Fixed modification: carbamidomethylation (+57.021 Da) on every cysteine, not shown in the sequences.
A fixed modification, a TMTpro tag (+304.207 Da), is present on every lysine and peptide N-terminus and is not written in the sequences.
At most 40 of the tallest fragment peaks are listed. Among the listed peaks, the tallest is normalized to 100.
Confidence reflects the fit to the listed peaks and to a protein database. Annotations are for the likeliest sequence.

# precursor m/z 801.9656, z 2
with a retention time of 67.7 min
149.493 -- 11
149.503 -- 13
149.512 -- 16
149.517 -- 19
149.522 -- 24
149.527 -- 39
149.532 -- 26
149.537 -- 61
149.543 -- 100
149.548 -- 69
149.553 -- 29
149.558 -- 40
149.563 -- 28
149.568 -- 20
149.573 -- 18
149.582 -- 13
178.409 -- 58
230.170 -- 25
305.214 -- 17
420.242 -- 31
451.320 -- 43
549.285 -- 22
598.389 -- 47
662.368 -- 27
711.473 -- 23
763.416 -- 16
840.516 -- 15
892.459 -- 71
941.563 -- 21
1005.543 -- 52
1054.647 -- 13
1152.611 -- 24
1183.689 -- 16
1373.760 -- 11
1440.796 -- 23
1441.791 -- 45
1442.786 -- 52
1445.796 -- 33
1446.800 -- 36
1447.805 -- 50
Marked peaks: 451.320 -> y1 +K, 598.389 -> y2 +F, 711.473 -> y3 +I, 840.516 -> y4 +E, 941.563 -> y5 +T, 1054.647 -> y6 +L, 1183.689 -> y7 +E, 420.242 -> b1 +D, 549.285 -> b2 +E, 662.368 -> b3 +L, 763.416 -> b4 +T, 892.459 -> b5 +E, 1005.543 -> b6 +I, 1152.611 -> b7 +F, 305.214 -> cleaved tag
Sequence: DELTEIFK
ID confidence: 99%
Could also be: nothing close
Mods: only the fixed ones | Molecular formula: C61[13C]14H121N11[15N]4O22 | Monoisotopic mass: 1601.9162 Da | Explained intensity: 34% | Species: Homo sapiens | Neutral mass: 1601.917 Da

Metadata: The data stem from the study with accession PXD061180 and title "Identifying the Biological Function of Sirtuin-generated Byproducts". The sample derives from Homo sapiens. Conditions of this sample: strain: HCT116; material: cell lysate; extract: soluble fraction after 48-58 °C heat gradient; multiplexed treatments: water control, O-acetyl-ADP-ribose, ADP-ribose, nicotinamide, NAD, AMP (1 mM each). The sample was digested using trypsin. The measurements used Orbitrap Fusion Lumos as the mass spectrometer and HCD for fragmentation.